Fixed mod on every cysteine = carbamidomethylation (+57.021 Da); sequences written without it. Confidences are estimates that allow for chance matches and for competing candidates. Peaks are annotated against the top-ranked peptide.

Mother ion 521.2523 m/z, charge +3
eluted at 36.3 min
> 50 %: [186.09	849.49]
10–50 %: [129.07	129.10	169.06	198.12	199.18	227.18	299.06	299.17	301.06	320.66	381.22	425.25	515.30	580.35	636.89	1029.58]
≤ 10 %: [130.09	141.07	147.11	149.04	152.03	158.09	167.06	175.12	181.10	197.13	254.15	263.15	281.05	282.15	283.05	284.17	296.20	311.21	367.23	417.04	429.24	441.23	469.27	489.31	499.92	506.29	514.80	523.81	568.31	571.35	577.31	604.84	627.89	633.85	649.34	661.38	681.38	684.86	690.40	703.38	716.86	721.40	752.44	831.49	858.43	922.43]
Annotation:
175.12  y1
922.43  y8
263.15  b4^2+
320.66  b5^2+
158.09  y1-17
858.43  y8-64
499.92  p-64^3+
Proposed sequence: RRPDDTPETM(ox)TAR
How sure: probable, 90%
Runners-up: none close
Calculated mass: 1560.7315 Da | Error: +2.3 ppm | Matched intensity: 7% | Bonds covered: 3 of 12 | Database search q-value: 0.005 | Observed mass: 1560.735 Da | Order not fixed by the main ion series: R1-D4, T6-A12

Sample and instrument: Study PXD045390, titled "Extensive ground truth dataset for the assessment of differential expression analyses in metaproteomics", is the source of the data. Digestion: trypsin. How were the spectra acquired? On Orbitrap Exploris 480, using HCD.